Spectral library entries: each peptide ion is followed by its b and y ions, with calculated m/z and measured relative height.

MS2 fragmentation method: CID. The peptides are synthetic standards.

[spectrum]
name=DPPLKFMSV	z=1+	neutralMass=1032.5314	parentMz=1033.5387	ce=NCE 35
| m/z | relative abundance | assignment |
| :--- | :--- | :--- |
| 918.512 | 100 | y8 |
| 916.460 | 4 | b8 |
| 829.428 | 6 | b7 |
| 821.459 | 3 | y7 |
| 724.406 | 1 | y6 |
| 698.387 | 2 | b6 |
| 611.322 | 2 | y5 |
| 551.319 | 1 | b5 |
| 483.227 | 1 | y4 |
| 423.224 | 1 | b4 |
| 336.159 | 1 | y3 |
| 310.140 | 1 | b3 |

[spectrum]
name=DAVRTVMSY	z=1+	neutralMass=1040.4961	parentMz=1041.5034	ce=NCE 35
| m/z | relative abundance | assignment |
| :--- | :--- | :--- |
| 926.476 | 100 | y8 |
| 860.429 | 16 | b8 |
| 855.439 | 3 | y7 |
| 773.397 | 5 | b7 |
| 756.371 | 4 | y6 |
| 642.357 | 2 | b6 |
| 600.270 | 1 | y5 |
| 543.289 | 2 | b5 |
| 499.222 | 1 | y4 |
| 442.241 | 4 | b4 |
| 400.154 | 1 | y3 |

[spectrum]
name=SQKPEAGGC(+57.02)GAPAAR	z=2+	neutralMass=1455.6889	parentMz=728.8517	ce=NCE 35
| m/z | relative abundance | assignment |
| :--- | :--- | :--- |
| 1282.584 | 2 | b14 |
| 1241.606 | 3 | y13 |
| 1211.547 | 1 | b13 |
| 1113.511 | 100 | y12 |
| 1043.458 | 7 | b11 |
| 1016.458 | 3 | y11 |
| 972.420 | 1 | b10 |
| 915.399 | 1 | b9 |
| 887.415 | 10 | y10 |
| 816.378 | 15 | y9 |
| 759.357 | 4 | y8 |
| 755.368 | 1 | b8 |
| 702.335 | 6 | y7 |
| 698.347 | 2 | b7 |
| 685.336 | 1 | y14²⁺ |
| 641.325 | 5 | b6 |
| 621.306 | 39 | y13²⁺ |
| 606.277 | 1 | b13²⁺ |
| 570.288 | 3 | b5 |
| 557.259 | 5 | y12²⁺ |
| 542.305 | 4 | y6 |
| 522.232 | 1 | b11²⁺ |
| 508.733 | 1 | y11²⁺ |
| 486.714 | 1 | b10²⁺ |
| 485.283 | 1 | y5 |
| 444.211 | 1 | y10²⁺ |
| 441.246 | 1 | b4 |
| 414.246 | 11 | y4 |
| 408.693 | 1 | y9²⁺ |
| 380.182 | 1 | y8²⁺ |
| 378.188 | 1 | b8²⁺ |
| 344.193 | 2 | b3 |
| 317.193 | 1 | y3 |
| 246.156 | 1 | y2 |
| 216.098 | 4 | b2 |

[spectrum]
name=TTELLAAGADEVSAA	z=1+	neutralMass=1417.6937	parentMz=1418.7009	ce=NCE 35
| m/z | relative abundance | assignment |
| :--- | :--- | :--- |
| 1329.653 | 100 | b14 |
| 1317.653 | 1 | y14 |
| 1258.616 | 42 | b13 |
| 1216.606 | 6 | y13 |
| 1171.584 | 97 | b12 |
| 1087.563 | 3 | y12 |
| 1072.516 | 29 | b11 |
| 974.479 | 3 | y11 |
| 943.473 | 11 | b10 |
| 861.395 | 7 | y10 |
| 828.446 | 10 | b9 |
| 790.358 | 11 | y9 |
| 757.409 | 2 | b8 |
| 719.321 | 7 | y8 |
| 700.388 | 6 | b7 |
| 662.299 | 1 | y7 |
| 629.350 | 4 | b6 |
| 591.262 | 1 | y6 |
| 558.313 | 1 | b5 |
| 445.229 | 1 | b4 |

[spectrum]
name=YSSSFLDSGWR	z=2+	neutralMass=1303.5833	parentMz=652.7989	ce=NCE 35
| m/z | relative abundance | assignment |
| :--- | :--- | :--- |
| 1141.527 | 9 | y10 |
| 1130.479 | 5 | b10 |
| 1054.495 | 68 | y9 |
| 967.463 | 27 | y8 |
| 944.400 | 4 | b9 |
| 887.378 | 4 | b8 |
| 880.431 | 46 | y7 |
| 800.346 | 17 | b7 |
| 733.363 | 100 | y6 |
| 685.319 | 10 | b6 |
| 620.279 | 78 | y5 |
| 572.235 | 14 | b5 |
| 571.267 | 3 | y10²⁺ |
| 527.751 | 14 | y9²⁺ |
| 505.252 | 45 | y4 |
| 484.235 | 1 | y8²⁺ |
| 440.719 | 5 | y7²⁺ |
| 425.167 | 3 | b4 |
| 418.220 | 18 | y3 |
| 367.185 | 1 | y6²⁺ |
| 361.198 | 8 | y2 |
| 338.135 | 1 | b3 |
| 310.643 | 1 | y5²⁺ |
| 251.103 | 16 | b2 |

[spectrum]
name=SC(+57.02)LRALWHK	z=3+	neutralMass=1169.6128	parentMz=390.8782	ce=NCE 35
| m/z | relative abundance | assignment |
| :--- | :--- | :--- |
| 887.456 | 1 | b7 |
| 701.376 | 1 | b6 |
| 654.372 | 1 | y5 |
| 588.292 | 2 | b5 |
| 583.335 | 1 | y4 |
| 542.298 | 18 | y8²⁺ |
| 517.255 | 1 | b4 |
| 512.761 | 4 | b8²⁺ |
| 470.251 | 9 | y3 |
| 462.282 | 100 | y7²⁺ |
| 444.231 | 1 | b7²⁺ |
| 405.740 | 5 | y6²⁺ |
| 361.154 | 2 | b3 |
| 351.192 | 6 | b6²⁺ |
| 327.690 | 1 | y5²⁺ |
| 294.650 | 2 | b5²⁺ |
| 292.171 | 2 | y4²⁺ |
| 284.172 | 1 | y2 |
| 259.131 | 4 | b4²⁺ |
| 248.070 | 14 | b2 |
| 235.629 | 1 | y3²⁺ |
| 147.113 | 3 | y1 |
| 142.589 | 1 | y2²⁺ |

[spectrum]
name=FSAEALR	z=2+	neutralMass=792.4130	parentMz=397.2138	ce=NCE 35
| m/z | relative abundance | assignment |
| :--- | :--- | :--- |
| 646.352 | 21 | y6 |
| 619.309 | 2 | b6 |
| 559.320 | 100 | y5 |
| 506.225 | 1 | b5 |
| 488.283 | 23 | y4 |
| 435.187 | 6 | b4 |
| 359.240 | 17 | y3 |
| 323.680 | 2 | y6²⁺ |
| 306.145 | 2 | b3 |
| 288.203 | 19 | y2 |
| 280.164 | 4 | y5²⁺ |
| 244.645 | 1 | y4²⁺ |
| 235.108 | 45 | b2 |
| 175.119 | 3 | y1 |

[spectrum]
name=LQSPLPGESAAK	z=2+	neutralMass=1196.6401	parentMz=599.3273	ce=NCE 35
| m/z | relative abundance | assignment |
| :--- | :--- | :--- |
| 1084.563 | 1 | y11 |
| 1051.542 | 2 | b11 |
| 980.505 | 1 | b10 |
| 956.505 | 100 | y10 |
| 909.468 | 1 | b9 |
| 869.473 | 69 | y9 |
| 822.436 | 2 | b8 |
| 772.420 | 3 | y8 |
| 693.393 | 1 | b7 |
| 659.336 | 33 | y7 |
| 636.372 | 1 | b6 |
| 562.283 | 1 | y6 |
| 542.785 | 2 | y11²⁺ |
| 539.319 | 10 | b5 |
| 505.262 | 2 | y5 |
| 478.756 | 21 | y10²⁺ |
| 435.240 | 3 | y9²⁺ |
| 426.235 | 1 | b4 |
| 386.714 | 1 | y8²⁺ |
| 376.219 | 3 | y4 |
| 330.172 | 4 | y7²⁺ |
| 329.182 | 22 | b3 |
| 289.187 | 1 | y3 |
| 281.645 | 1 | y6²⁺ |
| 242.150 | 37 | b2 |
| 218.150 | 1 | y2 |

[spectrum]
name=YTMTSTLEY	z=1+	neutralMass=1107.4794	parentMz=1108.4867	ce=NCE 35
| m/z | relative abundance | assignment |
| :--- | :--- | :--- |
| 945.423 | 2 | y8 |
| 927.413 | 100 | b8 |
| 844.376 | 12 | y7 |
| 798.370 | 47 | b7 |
| 713.335 | 11 | y6 |
| 685.286 | 11 | b6 |
| 612.288 | 7 | y5 |
| 584.238 | 4 | b5 |
| 525.255 | 3 | y4 |
| 497.206 | 10 | b4 |
| 424.208 | 1 | y3 |
| 396.159 | 2 | b3 |
| 311.124 | 1 | y2 |

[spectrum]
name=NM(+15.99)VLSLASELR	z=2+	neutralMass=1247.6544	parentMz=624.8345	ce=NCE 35
| m/z | relative abundance | assignment |
| :--- | :--- | :--- |
| 1074.550 | 5 | b10 |
| 987.583 | 79 | y9 |
| 961.466 | 5 | b9 |
| 888.515 | 81 | y8 |
| 832.423 | 50 | b8 |
| 775.431 | 100 | y7 |
| 745.391 | 20 | b7 |
| 688.399 | 30 | y6 |
| 674.354 | 8 | b6 |
| 575.315 | 63 | y5 |
| 567.813 | 6 | y10²⁺ |
| 561.270 | 11 | b5 |
| 504.278 | 55 | y4 |
| 494.295 | 4 | y9²⁺ |
| 474.238 | 41 | b4 |
| 417.246 | 15 | y3 |
| 388.219 | 1 | y7²⁺ |
| 361.154 | 50 | b3 |
| 288.203 | 14 | y2 |
| 288.161 | 14 | y5²⁺ |
| 262.086 | 45 | b2 |
| 175.119 | 1 | y1 |

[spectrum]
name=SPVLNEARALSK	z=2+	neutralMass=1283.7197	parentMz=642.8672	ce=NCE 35
| m/z | relative abundance | assignment |
| :--- | :--- | :--- |
| 1197.695 | 1 | y11 |
| 1138.621 | 44 | b11 |
| 1100.642 | 14 | y10 |
| 1051.589 | 84 | b10 |
| 1001.574 | 59 | y9 |
| 938.505 | 26 | b9 |
| 888.490 | 100 | y8 |
| 867.468 | 17 | b8 |
| 774.447 | 26 | y7 |
| 711.367 | 2 | b7 |
| 645.404 | 3 | y6 |
| 599.351 | 26 | y11²⁺ |
| 574.367 | 14 | y5 |
| 569.814 | 23 | b11²⁺ |
| 550.825 | 36 | y10²⁺ |
| 526.298 | 11 | b10²⁺ |
| 511.287 | 11 | b5 |
| 501.291 | 22 | y9²⁺ |
| 469.756 | 32 | b9²⁺ |
| 444.749 | 5 | y8²⁺ |
| 434.238 | 9 | b8²⁺ |
| 418.266 | 11 | y4 |
| 397.245 | 16 | b4 |
| 387.727 | 1 | y7²⁺ |
| 347.229 | 7 | y3 |
| 323.206 | 1 | y6²⁺ |
| 284.160 | 31 | b3 |
| 234.145 | 23 | y2 |
| 185.092 | 2 | b2 |

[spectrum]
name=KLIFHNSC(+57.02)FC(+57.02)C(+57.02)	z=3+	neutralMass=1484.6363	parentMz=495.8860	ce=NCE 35
| m/z | relative abundance | assignment |
| :--- | :--- | :--- |
| 1147.572 | 1 | b9 |
| 1000.503 | 1 | b8 |
| 984.312 | 1 | y7 |
| 847.253 | 1 | y6 |
| 840.473 | 1 | b7 |
| 753.441 | 1 | b6 |
| 733.210 | 1 | y5 |
| 679.278 | 8 | y10²⁺ |
| 639.398 | 2 | b5 |
| 622.736 | 4 | y9²⁺ |
| 574.289 | 100 | b9²⁺ |
| 566.194 | 4 | y8²⁺ |
| 502.339 | 3 | b4 |
| 500.755 | 11 | b8²⁺ |
| 486.148 | 11 | y3 |
| 420.740 | 4 | b7²⁺ |
| 377.224 | 2 | b6²⁺ |
| 355.270 | 1 | b3 |
| 339.079 | 45 | y2 |
| 320.202 | 1 | b5²⁺ |
| 242.186 | 1 | b2 |
| 179.048 | 97 | y1 |

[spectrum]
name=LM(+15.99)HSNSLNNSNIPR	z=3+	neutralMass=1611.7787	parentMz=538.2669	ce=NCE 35
| m/z | relative abundance | assignment |
| :--- | :--- | :--- |
| 1228.537 | 1 | b11 |
| 1114.495 | 1 | b10 |
| 1027.463 | 2 | b9 |
| 1014.533 | 1 | y9 |
| 927.501 | 1 | y8 |
| 913.420 | 21 | b8 |
| 814.417 | 90 | y7 |
| 799.377 | 53 | b7 |
| 750.355 | 7 | y13²⁺ |
| 719.841 | 9 | b13²⁺ |
| 700.374 | 78 | y6 |
| 686.293 | 39 | b6 |
| 676.837 | 11 | y12²⁺ |
| 671.314 | 84 | b12²⁺ |
| 614.772 | 26 | b11²⁺ |
| 608.307 | 9 | y11²⁺ |
| 599.261 | 21 | b5 |
| 586.331 | 77 | y5 |
| 557.751 | 22 | b10²⁺ |
| 514.235 | 74 | b9²⁺ |
| 507.770 | 39 | y9²⁺ |
| 499.299 | 100 | y4 |
| 485.218 | 53 | b4 |
| 464.254 | 17 | y8²⁺ |
| 457.213 | 74 | b8²⁺ |
| 407.712 | 45 | y7²⁺ |
| 400.192 | 80 | b7²⁺ |
| 398.186 | 5 | b3 |
| 385.256 | 35 | y3 |
| 350.690 | 17 | y6²⁺ |
| 343.650 | 13 | b6²⁺ |
| 300.134 | 3 | b5²⁺ |
| 293.669 | 5 | y5²⁺ |
| 272.172 | 98 | y2 |
| 261.127 | 10 | b2 |
| 250.153 | 3 | y4²⁺ |
| 243.112 | 6 | b4²⁺ |
| 193.132 | 1 | y3²⁺ |
| 175.119 | 16 | y1 |